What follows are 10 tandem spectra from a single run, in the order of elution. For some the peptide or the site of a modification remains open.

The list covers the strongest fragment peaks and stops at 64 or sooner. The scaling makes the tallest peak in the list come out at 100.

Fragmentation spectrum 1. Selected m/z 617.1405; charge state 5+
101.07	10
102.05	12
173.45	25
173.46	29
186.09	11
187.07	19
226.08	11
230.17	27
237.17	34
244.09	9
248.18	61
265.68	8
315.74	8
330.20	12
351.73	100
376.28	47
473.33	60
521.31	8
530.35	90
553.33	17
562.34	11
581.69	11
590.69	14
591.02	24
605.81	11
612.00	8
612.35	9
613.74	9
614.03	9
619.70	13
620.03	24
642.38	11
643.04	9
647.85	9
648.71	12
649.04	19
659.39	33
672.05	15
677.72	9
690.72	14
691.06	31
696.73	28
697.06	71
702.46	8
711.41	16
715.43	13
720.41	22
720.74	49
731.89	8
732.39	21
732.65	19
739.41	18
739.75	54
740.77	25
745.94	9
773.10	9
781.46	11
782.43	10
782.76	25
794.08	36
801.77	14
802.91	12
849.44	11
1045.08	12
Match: [+229.1629]-K[+229.1629]DPSK[+229.1629]NQGGGLSSSGAGEGQGPK[+229.1629] with a sodium ion in place of a proton (+21.982 Da); the site is not settled
Estimated confidence: strong, 90%
Other possibilities: n/a
Organism: Homo sapiens
Peak identities:
immonium Q: 101.07
int. GAG: 186.09
whole tag: 230.17
y(2)(2+): 237.17
y(3)(2+): 265.68
b(2)(2+): 351.73
y(1): 376.28
y(2): 473.33
y(3): 530.35
b(11)(3+): 590.69
b(11)(3+) 13C: 591.02
prec-17(5+): 613.74
b(12)(3+): 619.70
b(12)(3+) 13C: 620.03
b(13)(3+): 648.71
b(13)(3+) 13C: 649.04
b(14)(3+): 677.72
b(15)(3+): 696.73
b(2): 702.46
y(5): 715.43
b(16)(3+): 720.41
b(16)(3+) 13C: 720.74
b(17)(3+): 739.41
y(21)(3+): 794.08

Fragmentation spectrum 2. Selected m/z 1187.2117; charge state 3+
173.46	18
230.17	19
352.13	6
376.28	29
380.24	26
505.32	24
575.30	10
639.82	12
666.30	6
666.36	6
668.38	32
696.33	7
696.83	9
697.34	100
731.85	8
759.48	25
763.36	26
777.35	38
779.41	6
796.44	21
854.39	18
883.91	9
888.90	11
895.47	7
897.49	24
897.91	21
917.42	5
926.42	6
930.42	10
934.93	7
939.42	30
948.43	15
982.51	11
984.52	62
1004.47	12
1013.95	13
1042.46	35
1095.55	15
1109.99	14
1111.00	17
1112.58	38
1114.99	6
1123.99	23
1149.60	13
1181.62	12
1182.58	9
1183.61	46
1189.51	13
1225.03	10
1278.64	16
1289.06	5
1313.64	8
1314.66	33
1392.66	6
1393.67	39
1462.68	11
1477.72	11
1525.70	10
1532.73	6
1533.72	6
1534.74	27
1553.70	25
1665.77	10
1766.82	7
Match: [+229.1629]-GK[+229.1629]DTC[+57.0215]EEDC[+57.0215]PGSTMGYM[+15.9949]AQ[-17.0265]STQYEK[+229.1629]
Estimated confidence: very weak, 35%
Other possibilities: n/a
Peak identities:
whole tag: 230.17
int. MGY: 352.13
y(1): 376.28
b(3)(2+): 380.24
y(2): 505.32
b(6)(2+): 575.30
b(7)(2+): 639.82
y(3): 668.38
b(8)(2+): 697.34
b(3): 759.48
b(9)(2+): 777.35
y(4)-17: 779.41
y(4): 796.44
b(11)(2+): 854.39
b(12)-18(2+): 888.90
y(5): 897.49
b(12)(2+): 897.91
b(13)-18(2+): 939.42
b(13)(2+): 948.43
y(6): 984.52
b(14)(2+): 1013.95
b(15)(2+): 1042.46
y(7): 1095.55
b(16)-18(2+): 1114.99
b(16)(2+): 1123.99
b(6): 1149.60
b(7): 1278.64
b(8): 1393.67
a(9): 1525.70
y(11): 1533.72
b(9): 1553.70

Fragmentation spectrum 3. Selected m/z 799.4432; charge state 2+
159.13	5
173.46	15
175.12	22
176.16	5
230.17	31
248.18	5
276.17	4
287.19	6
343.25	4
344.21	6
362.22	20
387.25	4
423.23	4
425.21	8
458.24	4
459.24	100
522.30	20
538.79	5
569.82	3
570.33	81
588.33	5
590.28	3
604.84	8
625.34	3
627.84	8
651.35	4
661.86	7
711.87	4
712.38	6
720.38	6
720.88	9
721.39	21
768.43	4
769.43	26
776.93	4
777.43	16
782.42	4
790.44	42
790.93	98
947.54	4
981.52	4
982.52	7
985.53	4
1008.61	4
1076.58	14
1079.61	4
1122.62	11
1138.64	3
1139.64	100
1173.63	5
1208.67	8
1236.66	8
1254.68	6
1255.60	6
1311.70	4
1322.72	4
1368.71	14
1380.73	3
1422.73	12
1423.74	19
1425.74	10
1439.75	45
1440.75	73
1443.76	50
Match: [+229.1629]-GGN[+0.9840]MK[+229.1629]EVFTR
Estimated confidence: very strong, 99%
Other possibilities: n/a
Mods: a TMT 6/10/11-plex tag on the N-terminus, deamidation on N3 and a TMT 6/10/11-plex tag on K5
Precursor mass error: +1.2 ppm
Organism: Homo sapiens
Peak identities:
y(1): 175.12
whole tag: 230.17
y(2): 276.17
b(1): 287.19
b(2): 344.21
y(3): 423.23
b(3): 459.24
y(4): 522.30
b(6)(2+): 538.79
y(7)(2+): 570.33
b(7)(2+): 588.33
b(4): 590.28
y(8)(2+): 627.84
y(5): 651.35
b(8)(2+): 661.86
prec-18(2+): 790.44
prec-17(2+): 790.93
b(5): 947.54
y(6): 1008.61
b(6): 1076.58
y(7)-17: 1122.62
y(7): 1139.64
y(8)-18: 1236.66
y(8): 1254.68
y(9): 1311.70
b(8): 1322.72

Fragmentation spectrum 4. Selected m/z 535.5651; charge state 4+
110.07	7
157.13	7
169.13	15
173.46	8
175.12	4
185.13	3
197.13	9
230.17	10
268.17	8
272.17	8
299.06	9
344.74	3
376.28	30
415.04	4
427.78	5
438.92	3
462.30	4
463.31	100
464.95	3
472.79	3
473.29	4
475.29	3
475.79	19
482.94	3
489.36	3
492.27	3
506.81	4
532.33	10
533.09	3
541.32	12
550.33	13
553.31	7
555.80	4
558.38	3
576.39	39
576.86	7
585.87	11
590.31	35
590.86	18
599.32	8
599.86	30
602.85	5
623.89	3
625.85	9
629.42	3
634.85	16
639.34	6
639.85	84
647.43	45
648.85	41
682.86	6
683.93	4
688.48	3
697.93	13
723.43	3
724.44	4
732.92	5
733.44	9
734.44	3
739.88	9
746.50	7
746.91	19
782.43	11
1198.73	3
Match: [+229.1629]-K[+229.1629]TPS[+79.9663]TGSVPVALSK[+229.1629]
Estimated confidence: strong, 95%
Other possibilities: n/a
Mods: a TMT 6/10/11-plex tag on the N-terminus, a TMT 6/10/11-plex tag on K1, phosphorylation on S4 and a TMT 6/10/11-plex tag on K14
Precursor mass error: -0.4 ppm
Organism: Homo sapiens
Peak identities:
int. AL-28: 157.13
int. VP-28: 169.13
int. AL: 185.13
int. VP: 197.13
whole tag: 230.17
int. PVA: 268.17
b(2)(2+): 344.74
y(1): 376.28
b(4)-98(2+): 427.78
y(2): 463.31
b(6)-98(2+): 506.81
b(7)-98(2+): 550.33
b(6)(2+): 555.80
y(3)-18: 558.38
y(3): 576.39
b(7)-18(2+): 590.31
b(7)(2+): 599.32
b(8)-98(2+): 599.86
y(4)-18: 629.42
b(8)-18(2+): 639.85
y(4): 647.43
b(8)(2+): 648.85
b(2): 688.48
b(10)-98(2+): 697.93
b(11)-98(2+): 733.44
y(5): 746.50
b(10)(2+): 746.91
b(11)(2+): 782.43
b(8)-98: 1198.73

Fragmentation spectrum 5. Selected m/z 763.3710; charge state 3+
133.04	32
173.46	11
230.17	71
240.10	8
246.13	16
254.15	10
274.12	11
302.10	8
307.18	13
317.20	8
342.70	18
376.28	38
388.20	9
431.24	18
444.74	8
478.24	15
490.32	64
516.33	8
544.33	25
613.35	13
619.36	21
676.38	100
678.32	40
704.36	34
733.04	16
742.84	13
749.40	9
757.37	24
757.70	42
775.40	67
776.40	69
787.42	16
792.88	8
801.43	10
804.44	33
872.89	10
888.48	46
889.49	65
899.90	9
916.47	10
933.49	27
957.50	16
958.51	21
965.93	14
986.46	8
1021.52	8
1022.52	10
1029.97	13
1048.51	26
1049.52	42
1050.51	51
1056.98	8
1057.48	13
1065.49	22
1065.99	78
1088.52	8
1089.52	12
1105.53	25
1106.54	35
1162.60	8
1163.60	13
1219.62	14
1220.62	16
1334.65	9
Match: [+229.1629]-SNLC[+57.0215]ALC[+57.0215]IGDEQGENK[+229.1629] and a sodium ion in place of a proton (+21.982 Da), position not fixed by the fragments
Estimated confidence: strong, 90%
Other possibilities: n/a
Organism: Homo sapiens
Peak identities:
immonium C(cam): 133.04
whole tag: 230.17
int. LC[+57.0215]-28: 246.13
int. LC[+57.0215]: 274.12
b(1): 317.20
y(1): 376.28
b(2): 431.24
y(2): 490.32
a(3): 516.33
b(3): 544.33
y(3): 619.36
y(4): 676.38
b(4): 704.36
y(11)(2+): 757.37
prec-17(3+): 757.70
b(5): 775.40
y(5)-17: 787.42
y(12)(2+): 792.88
y(5): 804.44
y(13)(2+): 872.89
b(6): 888.48
y(6): 933.49
y(15)(2+): 986.46
b(7): 1048.51

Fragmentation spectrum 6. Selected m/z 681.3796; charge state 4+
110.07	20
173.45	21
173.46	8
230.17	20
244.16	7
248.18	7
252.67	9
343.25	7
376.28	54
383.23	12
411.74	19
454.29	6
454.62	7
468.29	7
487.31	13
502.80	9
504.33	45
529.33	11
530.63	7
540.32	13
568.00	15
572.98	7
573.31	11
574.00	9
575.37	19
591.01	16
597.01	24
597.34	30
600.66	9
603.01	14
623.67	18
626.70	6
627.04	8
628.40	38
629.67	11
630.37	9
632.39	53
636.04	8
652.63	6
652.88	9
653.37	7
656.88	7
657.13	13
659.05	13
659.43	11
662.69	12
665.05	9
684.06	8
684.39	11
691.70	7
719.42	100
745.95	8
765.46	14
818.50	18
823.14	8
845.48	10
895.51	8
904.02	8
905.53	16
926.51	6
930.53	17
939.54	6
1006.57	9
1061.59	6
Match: [+229.1629]-LWVHGLS[+79.9663]K[+229.1629]EQTSVSGAQK[+229.1629]
Estimated confidence: very strong, 98%
Other possibilities: n/a
Mods: a TMT 6/10/11-plex tag on the N-terminus, phosphorylation on S7, a TMT 6/10/11-plex tag on K8 and a TMT 6/10/11-plex tag on K18
Precursor mass error: +2.5 ppm
Organism: Homo sapiens
Peak identities:
immonium H: 110.07
whole tag: 230.17
y(2)-17(2+): 244.16
y(2)(2+): 252.67
b(1): 343.25
y(1): 376.28
b(4)(2+): 383.23
b(5)(2+): 411.74
b(6)(2+): 468.29
y(2)-17: 487.31
b(7)-98(2+): 502.80
y(2): 504.33
b(2): 529.33
b(10)(3+): 572.98
b(10)(3+) 13C: 573.31
y(3): 575.37
b(3): 628.40
y(4): 632.39
prec-98(4+): 656.88
prec-98(4+) 13C: 657.13
y(5): 719.42
b(9)-98(2+): 745.95
b(4): 765.46
y(6): 818.50
y(12)-98(2+): 845.48
b(12)-98(2+): 904.02
y(7): 905.53
y(14)-98(2+): 930.53
y(8): 1006.57

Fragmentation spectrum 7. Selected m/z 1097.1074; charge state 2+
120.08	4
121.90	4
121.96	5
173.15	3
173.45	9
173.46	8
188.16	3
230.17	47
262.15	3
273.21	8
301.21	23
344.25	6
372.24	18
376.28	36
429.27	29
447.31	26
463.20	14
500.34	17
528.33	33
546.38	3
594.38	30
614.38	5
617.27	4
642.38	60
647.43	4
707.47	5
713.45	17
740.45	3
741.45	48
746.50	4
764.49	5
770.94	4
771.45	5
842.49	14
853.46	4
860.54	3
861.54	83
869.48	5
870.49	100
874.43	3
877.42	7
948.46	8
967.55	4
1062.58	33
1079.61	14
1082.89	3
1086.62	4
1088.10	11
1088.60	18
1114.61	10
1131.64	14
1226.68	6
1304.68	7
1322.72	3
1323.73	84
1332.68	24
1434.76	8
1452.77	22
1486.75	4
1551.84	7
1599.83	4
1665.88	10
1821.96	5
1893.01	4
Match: [+229.1629]-AAGVNVEPFW[+31.9898]PGLFAK[+229.1629]
Estimated confidence: strong, 90%
Other possibilities: n/a
Mods: a TMT 6/10/11-plex tag on the N-terminus, dioxidation on W10 and a TMT 6/10/11-plex tag on K16
Precursor mass error: -1.5 ppm
Organism: Homo sapiens
Peak identities:
immonium F: 120.08
whole tag: 230.17
a(1): 273.21
b(1): 301.21
a(2): 344.25
b(2): 372.24
y(1): 376.28
b(3): 429.27
y(2): 447.31
int. PFW[+31.9898]: 463.20
a(4): 500.34
b(4): 528.33
y(3): 594.38
a(5): 614.38
int. PFW[+31.9898]PG: 617.27
b(5): 642.38
y(4): 707.47
a(6): 713.45
b(6): 741.45
y(5): 764.49
a(7): 842.49
b(7)-17: 853.46
y(6): 861.54
b(7): 870.49
b(8): 967.55
y(7)-17: 1062.58
y(7): 1079.61
a(9): 1086.62
prec-18(2+): 1088.10
prec-17(2+): 1088.60
b(9): 1114.61
y(8): 1226.68
a(10): 1304.68
y(9): 1323.73
b(10): 1332.68
y(10)-18: 1434.76
y(10): 1452.77
b(12): 1486.75
y(11): 1551.84
b(13): 1599.83
y(12): 1665.88
y(14): 1821.96
y(15): 1893.01

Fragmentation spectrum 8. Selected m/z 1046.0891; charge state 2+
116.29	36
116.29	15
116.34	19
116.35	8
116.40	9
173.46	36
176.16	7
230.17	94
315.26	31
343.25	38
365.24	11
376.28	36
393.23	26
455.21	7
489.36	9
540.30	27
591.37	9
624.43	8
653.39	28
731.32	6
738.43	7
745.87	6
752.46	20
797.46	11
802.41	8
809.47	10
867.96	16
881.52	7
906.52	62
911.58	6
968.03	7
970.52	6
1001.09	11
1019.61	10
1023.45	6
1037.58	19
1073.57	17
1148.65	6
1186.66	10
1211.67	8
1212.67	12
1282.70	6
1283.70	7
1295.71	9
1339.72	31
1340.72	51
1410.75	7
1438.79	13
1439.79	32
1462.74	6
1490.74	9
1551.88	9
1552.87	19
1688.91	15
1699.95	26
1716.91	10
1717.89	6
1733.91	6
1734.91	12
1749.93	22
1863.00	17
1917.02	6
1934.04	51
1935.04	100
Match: [+229.1629]-YFLVGAGAIGC[+57.0215]ELLK[+229.1629] + a sodium ion in place of a proton (+21.982 Da) (site open)
Estimated confidence: strong, 90%
Other possibilities: n/a
Organism: Homo sapiens
Peak identities:
whole tag: 230.17
a(1): 365.24
y(1): 376.28
b(1): 393.23
y(2): 489.36
b(2): 540.30
b(3): 653.39
b(4): 752.46
b(5): 809.47
y(6): 970.52
prec-17(2+): 1037.58
y(9): 1211.67
y(9) 13C: 1212.67
y(10): 1282.70
y(10) 13C: 1283.70
y(11): 1339.72
y(12): 1438.79
y(13): 1551.88

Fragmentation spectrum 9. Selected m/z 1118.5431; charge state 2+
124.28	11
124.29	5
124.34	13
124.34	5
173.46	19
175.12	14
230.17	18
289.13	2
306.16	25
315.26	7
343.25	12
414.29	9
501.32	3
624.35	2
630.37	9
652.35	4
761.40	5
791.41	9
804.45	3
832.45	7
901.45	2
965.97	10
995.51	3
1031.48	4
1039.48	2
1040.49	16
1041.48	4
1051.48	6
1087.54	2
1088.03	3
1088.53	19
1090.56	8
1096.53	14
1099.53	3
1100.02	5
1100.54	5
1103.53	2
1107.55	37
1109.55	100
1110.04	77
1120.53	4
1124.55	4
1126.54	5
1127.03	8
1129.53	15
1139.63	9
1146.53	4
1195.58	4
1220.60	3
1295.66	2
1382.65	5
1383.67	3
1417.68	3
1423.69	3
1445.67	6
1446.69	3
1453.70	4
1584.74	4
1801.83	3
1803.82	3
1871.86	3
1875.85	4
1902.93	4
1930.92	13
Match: not identified

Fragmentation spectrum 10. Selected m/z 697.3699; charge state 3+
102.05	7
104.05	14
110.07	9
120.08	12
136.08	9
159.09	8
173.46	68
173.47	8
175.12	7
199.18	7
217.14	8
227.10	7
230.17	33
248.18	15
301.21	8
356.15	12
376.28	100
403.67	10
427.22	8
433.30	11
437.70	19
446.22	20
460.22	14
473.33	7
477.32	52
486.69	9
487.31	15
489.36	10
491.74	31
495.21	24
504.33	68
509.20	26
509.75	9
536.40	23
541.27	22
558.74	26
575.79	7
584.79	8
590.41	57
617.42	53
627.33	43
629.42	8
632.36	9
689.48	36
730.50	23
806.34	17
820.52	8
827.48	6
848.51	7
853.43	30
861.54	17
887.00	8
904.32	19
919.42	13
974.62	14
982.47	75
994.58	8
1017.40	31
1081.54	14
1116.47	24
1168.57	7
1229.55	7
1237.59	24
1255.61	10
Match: [+229.1629]-M[+15.9949]DMS[+79.9663]NIVLMLIQK[+229.1629]
Estimated confidence: weak, 55%
Other possibilities: [+229.1629]-MDM[+15.9949]S[+79.9663]NIVLMLIQK[+229.1629] - weak, 40%
The site of the modification is ambiguous.
Organism: Homo sapiens
Peak identities (top candidate):
immonium M: 104.05
whole tag: 230.17
y(1): 376.28
y(2)-17: 487.31
y(2): 504.33
y(3): 617.42
y(4): 730.50
b(5)-98: 806.34
y(5): 861.54
b(5): 904.32
b(6)-98: 919.42
y(6): 974.62
b(6): 1017.40
b(7): 1116.47
b(8): 1229.55

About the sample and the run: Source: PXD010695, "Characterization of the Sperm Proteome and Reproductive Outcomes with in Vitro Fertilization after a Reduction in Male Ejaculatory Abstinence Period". The sample was prepared from Homo sapiens. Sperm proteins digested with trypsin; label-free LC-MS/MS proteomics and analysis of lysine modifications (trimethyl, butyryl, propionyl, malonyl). Experimental condition: material: sperm from semen; clinical group: normal. Digestion protease: trypsin. Mass spectrometer Orbitrap Fusion, fragmentation HCD.